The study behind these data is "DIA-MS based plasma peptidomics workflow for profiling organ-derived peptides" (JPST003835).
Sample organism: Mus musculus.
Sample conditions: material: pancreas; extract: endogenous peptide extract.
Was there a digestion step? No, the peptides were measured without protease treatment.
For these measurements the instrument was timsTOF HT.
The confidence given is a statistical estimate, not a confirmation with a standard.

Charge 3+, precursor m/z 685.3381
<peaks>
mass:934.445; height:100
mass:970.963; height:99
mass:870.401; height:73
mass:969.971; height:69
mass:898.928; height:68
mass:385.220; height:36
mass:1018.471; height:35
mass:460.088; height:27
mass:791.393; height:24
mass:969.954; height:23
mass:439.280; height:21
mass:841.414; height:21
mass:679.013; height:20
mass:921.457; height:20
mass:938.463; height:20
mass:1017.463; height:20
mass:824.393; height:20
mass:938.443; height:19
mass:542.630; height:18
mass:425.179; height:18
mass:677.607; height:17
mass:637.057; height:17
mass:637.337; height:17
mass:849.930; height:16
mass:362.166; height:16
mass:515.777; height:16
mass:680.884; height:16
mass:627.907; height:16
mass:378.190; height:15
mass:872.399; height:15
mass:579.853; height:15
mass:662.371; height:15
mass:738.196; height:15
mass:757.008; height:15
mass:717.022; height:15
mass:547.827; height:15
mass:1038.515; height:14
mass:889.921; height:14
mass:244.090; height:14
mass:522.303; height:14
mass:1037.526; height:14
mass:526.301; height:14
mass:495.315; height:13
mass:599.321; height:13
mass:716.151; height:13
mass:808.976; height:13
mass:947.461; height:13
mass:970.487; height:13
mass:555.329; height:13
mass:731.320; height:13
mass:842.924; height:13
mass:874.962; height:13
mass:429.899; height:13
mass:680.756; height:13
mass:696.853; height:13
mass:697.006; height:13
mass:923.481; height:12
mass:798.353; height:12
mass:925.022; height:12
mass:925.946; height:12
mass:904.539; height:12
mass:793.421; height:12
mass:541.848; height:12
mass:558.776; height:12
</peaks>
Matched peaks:
938.463: y9+
1037.526: y10+ +V
385.220: b3+ +RLD
378.190: b7++
870.401: b8+ +D
1017.463: b9+ +F
558.776: b10++ +V
841.414: b15++
898.928: b16++ +D
934.445: b17++ +A
969.971: b18++ +A
889.921: b16-H2O++
925.946: b17-NH3++
425.179: HTDA internal
Peptide: RLDPSDADFVDVIHTDAAP - almost certain
Molecular formula: C89H136N24O32 | Mass error: +8.4 ppm | Share of listed intensity explained: 36% | Bond coverage: 9 of 18 | Protein match: Inactive pancreatic lipase-related protein 1 (Pnliprp1, Q5BKQ4) | Location: 208-226 | Taxon: Mus musculus | Observed mass: 2052.992 Da | Residues whose order the peaks leave open: R1-D3, P4-A7, D11-T15